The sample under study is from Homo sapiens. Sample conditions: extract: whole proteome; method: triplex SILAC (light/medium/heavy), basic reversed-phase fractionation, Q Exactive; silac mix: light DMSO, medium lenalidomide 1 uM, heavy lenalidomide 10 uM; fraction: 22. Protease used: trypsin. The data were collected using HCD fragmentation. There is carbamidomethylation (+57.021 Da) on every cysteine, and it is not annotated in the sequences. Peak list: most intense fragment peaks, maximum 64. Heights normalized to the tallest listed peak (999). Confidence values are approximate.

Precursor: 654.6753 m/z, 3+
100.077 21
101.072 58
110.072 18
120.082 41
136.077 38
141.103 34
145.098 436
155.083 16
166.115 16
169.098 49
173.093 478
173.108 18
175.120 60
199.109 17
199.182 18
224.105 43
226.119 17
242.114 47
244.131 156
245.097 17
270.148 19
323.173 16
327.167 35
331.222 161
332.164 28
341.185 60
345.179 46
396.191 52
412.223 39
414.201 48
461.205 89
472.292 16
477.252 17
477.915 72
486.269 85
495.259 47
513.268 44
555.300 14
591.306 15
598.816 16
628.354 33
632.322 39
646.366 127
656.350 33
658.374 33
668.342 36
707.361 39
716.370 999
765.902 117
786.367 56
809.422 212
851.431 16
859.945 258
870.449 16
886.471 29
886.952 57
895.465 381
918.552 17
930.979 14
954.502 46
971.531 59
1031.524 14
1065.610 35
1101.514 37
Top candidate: TAATSVPAYEPLDSLDRR, firm
Mods: none
Chemical formula: C84H136N24O30
Protein match: RNA-binding protein 15 (RBM15, Q96T37)
Organism: Homo sapiens
Measured neutral mass: 1961.004 Da
Order not fixed by the main ion series: P7-A8, Y9-E10, P11-D13, S14-D16
Peak identities:
100.077 21 none
101.072 58 none
110.072 18 none
120.082 41 none
136.077 38 Imm-Y
141.103 34 internal-PA-CO
145.098 436 a2
155.083 16 b2-H2O
166.115 16 y2++
169.098 49 internal-PA
173.093 478 b2
173.108 18 none
175.120 60 y1
199.109 17 none
199.182 18 none
224.105 43 none
226.119 17 b3-H2O
242.114 47 none
244.131 156 b3
245.097 17 none
270.148 19 none
323.173 16 none
327.167 35 b4-H2O
331.222 161 y2
332.164 28 internal-PAY
341.185 60 none
345.179 46 b4
396.191 52 none
412.223 39 none
414.201 48 b5-H2O
461.205 89 internal-PAYE
472.292 16 none
477.252 17 none
477.915 72 none
486.269 85 y8++
495.259 47 none
513.268 44 b6-H2O
555.300 14 none
591.306 15 none
598.816 16 none
628.354 33 y5-H2O
632.322 39 y10++
646.366 127 y5
656.350 33 none
658.374 33 none
668.342 36 none
707.361 39 y12-H2O++
716.370 999 y12++
765.902 117 y13++
786.367 56 none
809.422 212 y14++
851.431 16 y15-NH3++
859.945 258 y15++
870.449 16 none
886.471 29 none
886.952 57 y16-NH3++
895.465 381 y16++
918.552 17 none
930.979 14 y17++
954.502 46 y8-NH3
971.531 59 y8
1031.524 14 none
1065.610 35 none
1101.514 37 none